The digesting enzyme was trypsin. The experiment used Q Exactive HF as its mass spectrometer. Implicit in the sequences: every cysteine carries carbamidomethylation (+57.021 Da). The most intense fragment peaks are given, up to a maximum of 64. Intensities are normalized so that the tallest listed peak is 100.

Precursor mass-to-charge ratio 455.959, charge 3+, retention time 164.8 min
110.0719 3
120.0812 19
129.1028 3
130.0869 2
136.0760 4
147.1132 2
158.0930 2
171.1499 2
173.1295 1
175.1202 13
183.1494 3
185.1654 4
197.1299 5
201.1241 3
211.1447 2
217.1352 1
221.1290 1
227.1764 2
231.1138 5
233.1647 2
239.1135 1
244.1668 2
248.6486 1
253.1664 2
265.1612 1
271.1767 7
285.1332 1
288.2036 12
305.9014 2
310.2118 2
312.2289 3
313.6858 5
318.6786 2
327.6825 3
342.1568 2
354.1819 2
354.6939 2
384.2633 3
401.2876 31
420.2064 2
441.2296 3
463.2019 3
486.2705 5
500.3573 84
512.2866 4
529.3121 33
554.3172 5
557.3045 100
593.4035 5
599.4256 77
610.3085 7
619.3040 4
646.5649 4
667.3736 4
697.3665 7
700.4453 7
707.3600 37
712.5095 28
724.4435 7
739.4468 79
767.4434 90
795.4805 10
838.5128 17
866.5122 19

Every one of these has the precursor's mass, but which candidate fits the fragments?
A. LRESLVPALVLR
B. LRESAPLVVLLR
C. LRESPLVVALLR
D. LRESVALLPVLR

B; LRESAPLVVLLR. The counts of b and y ions that match are 7 for A, 11 for B, 5 for C and 3 for D.

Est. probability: 99%
Ions assigned:
y1	175.1202
y2	288.2036
y3	401.2876
y4	500.3573
y5	599.4256
y6	712.5095
b4	486.2705
b5	557.3045
b6 2+	327.6825
b7	767.4434
b8	866.5122
y1-NH3	158.0930
y2-NH3	271.1767
y3-NH3	384.2633
b2-NH3	253.1664
b6-H2O 2+	318.6786
a5	529.3121
a7	739.4468
a8	838.5128
PL-CO internal	183.1494
PL internal	211.1447
LL internal	227.1764
PLV internal	310.2118
LVV internal	312.2289